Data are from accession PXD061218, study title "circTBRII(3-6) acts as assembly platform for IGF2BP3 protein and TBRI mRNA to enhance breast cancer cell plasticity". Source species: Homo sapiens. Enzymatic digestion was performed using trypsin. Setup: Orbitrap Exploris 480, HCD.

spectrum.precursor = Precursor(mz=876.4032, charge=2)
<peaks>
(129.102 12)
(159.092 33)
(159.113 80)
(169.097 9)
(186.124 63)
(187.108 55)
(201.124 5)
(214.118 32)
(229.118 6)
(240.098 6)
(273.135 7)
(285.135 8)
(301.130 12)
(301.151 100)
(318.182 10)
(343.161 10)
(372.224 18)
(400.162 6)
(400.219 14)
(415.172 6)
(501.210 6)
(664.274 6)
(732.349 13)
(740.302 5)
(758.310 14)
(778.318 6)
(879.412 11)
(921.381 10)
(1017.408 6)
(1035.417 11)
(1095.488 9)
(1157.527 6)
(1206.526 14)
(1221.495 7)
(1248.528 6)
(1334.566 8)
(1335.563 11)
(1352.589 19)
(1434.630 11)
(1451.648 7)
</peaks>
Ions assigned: 129.102 -> y1-H2O, 159.113 -> a2, 169.097 -> b2-H2O, 187.108 -> b2, 400.219 -> y4-H2O, 1017.408 -> b9-H2O, 1035.417 -> b9, 1334.566 -> b12, 1335.563 -> b12+i
Call: SVEMTEDDKVAESSPK (tentative)